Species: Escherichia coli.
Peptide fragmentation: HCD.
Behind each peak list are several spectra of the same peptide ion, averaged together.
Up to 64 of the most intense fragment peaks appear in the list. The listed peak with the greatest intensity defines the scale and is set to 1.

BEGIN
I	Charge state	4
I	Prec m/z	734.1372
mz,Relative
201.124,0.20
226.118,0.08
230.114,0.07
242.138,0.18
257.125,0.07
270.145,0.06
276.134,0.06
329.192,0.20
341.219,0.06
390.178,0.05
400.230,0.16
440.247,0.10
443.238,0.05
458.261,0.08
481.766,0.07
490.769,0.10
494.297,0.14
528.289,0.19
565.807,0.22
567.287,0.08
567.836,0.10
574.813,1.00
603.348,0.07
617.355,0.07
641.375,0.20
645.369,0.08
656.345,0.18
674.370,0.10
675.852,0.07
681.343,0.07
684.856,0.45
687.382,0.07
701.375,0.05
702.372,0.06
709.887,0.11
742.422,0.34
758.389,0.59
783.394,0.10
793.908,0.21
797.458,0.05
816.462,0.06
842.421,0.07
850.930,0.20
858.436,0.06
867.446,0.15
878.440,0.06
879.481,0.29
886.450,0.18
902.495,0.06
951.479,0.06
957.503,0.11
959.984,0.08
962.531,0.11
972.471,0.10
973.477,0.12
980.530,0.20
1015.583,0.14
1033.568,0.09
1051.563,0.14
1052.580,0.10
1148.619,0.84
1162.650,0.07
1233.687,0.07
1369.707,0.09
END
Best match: SLKEKTQSLFANAFGYPATHTIQAPGR - 99%
PTMs: none | Molecular formula: C132H205N37O39 | Calculated mass: 2932.5195 Da | From protein: Galactokinase (galK, P0A6T3) | Order taken from the database: S1-L2, K3-E4, K5-S8, P25-R27
Marked peaks:
329.19 → y3
400.23 → y4
528.29 → y5
641.38 → y6
742.42 → y7
879.48 → y8
440.25 → y8(2+)
980.53 → y9
490.77 → y9(2+)
1051.56 → y10
1148.62 → y11
574.81 → y11(2+)
656.35 → y12(2+)
684.86 → y13(2+)
758.39 → y14(2+)
793.91 → y15(2+)
850.93 → y16(2+)
886.45 → y17(2+)
959.98 → y18(2+)
201.12 → b2
458.26 → b4
902.50 → b8
1015.58 → b9
1162.65 → b10
1233.69 → b11
674.37 → b12(2+)
709.89 → b13(2+)
481.77 → y9-18(2+)
565.81 → y11-18(2+)
675.85 → y13-18(2+)
842.42 → y16-17(2+)
951.48 → y18-17(2+)
797.46 → b7-18
443.24 → b8-17(2+)
701.38 → b13-17(2+)
226.12 → int. APG
230.11 → int. TQ
257.13 → int. ANA
270.15 → int. PAT
276.13 → int. AFG
390.18 → int. NAFG
1052.58 → y10 iso1